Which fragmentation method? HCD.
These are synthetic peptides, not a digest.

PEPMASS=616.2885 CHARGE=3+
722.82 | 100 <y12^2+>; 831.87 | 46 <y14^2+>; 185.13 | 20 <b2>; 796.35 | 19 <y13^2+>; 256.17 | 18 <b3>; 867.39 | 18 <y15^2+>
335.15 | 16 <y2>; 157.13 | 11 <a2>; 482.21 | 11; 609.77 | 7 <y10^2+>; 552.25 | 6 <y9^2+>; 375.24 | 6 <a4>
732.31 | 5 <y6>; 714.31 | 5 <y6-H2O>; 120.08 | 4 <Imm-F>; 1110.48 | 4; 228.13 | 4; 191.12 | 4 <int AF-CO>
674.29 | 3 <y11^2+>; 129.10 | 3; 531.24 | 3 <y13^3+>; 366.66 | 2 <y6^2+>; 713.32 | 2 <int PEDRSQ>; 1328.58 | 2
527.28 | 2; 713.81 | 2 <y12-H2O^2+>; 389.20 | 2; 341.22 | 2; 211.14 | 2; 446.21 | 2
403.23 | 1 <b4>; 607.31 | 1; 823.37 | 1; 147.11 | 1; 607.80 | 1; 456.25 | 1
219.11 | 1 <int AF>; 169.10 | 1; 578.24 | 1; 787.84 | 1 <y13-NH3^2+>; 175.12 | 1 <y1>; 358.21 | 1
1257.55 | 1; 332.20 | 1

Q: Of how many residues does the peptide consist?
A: A total of 16 residues.

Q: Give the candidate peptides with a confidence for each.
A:
* LAAFPEDRSQPGQDC[Carbamidomethyl]R (99%)